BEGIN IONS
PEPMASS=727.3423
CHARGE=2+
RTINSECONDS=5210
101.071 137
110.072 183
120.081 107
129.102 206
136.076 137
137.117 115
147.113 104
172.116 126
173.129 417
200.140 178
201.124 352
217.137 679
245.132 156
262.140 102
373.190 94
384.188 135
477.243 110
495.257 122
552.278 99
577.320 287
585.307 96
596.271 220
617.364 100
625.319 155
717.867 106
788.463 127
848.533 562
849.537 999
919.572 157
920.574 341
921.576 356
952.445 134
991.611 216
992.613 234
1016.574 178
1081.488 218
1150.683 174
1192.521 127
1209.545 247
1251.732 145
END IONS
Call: MIQEC(+125.05)VTYVDK - firm
Mods: N-ethylmaleimide on C5
Molecular formula: C63H100N14O21S2
Monoisotopic mass: 1452.6629 Da
Intensity explained: 30%
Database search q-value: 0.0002
Taxon: Drosophila melanogaster
Observed mass: 1452.670 Da
Residues the ladder does not order: M1-I2, C5-V6, T7-V9
Peak identities: 217.14 a2 | 1209.55 y9 | 596.27 y9-H2O(2+) | 1081.49 y8 | 129.10 y1-H2O | 245.13 b2 | 625.32 y5 | 101.07 imm(Q) | 136.08 imm(Y) | 952.45 y7 | 147.11 y1 | 262.14 y2 | 373.19 b3

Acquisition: This sample is of Drosophila melanogaster origin. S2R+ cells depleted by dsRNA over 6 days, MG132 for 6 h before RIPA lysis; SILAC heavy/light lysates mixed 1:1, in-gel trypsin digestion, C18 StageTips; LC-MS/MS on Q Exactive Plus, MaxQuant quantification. Sample details: strain: S2R+; material: cells; silac mix: Hakai knockdown (heavy) vs lacZ control knockdown (light), forward. Digestion: trypsin. The instrument was Q Exactive Plus, and the fragmentation method was HCD.